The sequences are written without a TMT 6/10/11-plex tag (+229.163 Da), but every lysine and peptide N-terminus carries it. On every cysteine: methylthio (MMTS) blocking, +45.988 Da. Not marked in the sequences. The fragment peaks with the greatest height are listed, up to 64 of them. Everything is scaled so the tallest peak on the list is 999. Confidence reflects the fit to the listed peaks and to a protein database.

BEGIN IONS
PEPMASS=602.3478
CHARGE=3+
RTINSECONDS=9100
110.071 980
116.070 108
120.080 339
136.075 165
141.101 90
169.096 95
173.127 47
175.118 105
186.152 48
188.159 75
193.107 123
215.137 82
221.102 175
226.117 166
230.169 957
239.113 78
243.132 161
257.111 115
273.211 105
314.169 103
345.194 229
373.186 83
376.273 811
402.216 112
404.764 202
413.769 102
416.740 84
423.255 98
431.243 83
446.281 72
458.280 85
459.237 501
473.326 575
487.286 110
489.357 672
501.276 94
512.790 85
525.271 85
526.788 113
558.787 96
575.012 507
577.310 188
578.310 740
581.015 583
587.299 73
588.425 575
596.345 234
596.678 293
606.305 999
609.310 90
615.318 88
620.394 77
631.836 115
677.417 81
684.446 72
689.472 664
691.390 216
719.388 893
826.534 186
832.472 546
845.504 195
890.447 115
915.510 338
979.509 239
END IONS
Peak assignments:
376.273 y1 +K
489.357 y2 +L
588.425 y3 +V
689.472 y4 +T
826.534 y5 +H
413.769 y5^2+
487.286 y6^2+ +M[Oxidation]
345.194 b1 +D
402.216 b2 +G
459.237 b3 +G
606.305 b4 +F
719.388 b5 +L
832.472 b6 +L
979.509 b7 +M[Oxidation]
558.787 b8^2+ +H
609.310 b9^2+ +T
404.764 y5-H2O^2+
915.510 b7-CH4SO
431.243 a3
578.310 a4
691.390 a5
581.015 p-CH4SO^3+
596.345 p-H2O^3+
596.678 p-NH3^3+
221.102 internal HT-H2O
239.113 internal HT
110.071 Imm-H
120.080 Imm-F
230.169 intact tag
Possible peptides:
  DGGFLLM[Oxidation]HTVLK, 99%
Modified residues: oxidation on M7
Molecular formula: C77[13C]8H139N17[15N]2O21S
Share of listed intensity explained: 73%
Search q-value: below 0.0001
Source protein: Fatty acid synthase (Fasn, P12785)

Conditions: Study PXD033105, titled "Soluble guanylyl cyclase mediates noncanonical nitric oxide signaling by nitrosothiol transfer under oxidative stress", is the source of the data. The study covers Mus musculus and Rattus norvegicus. The peptides come from proteins digested with trypsin. Instrument of acquisition: Q Exactive HF.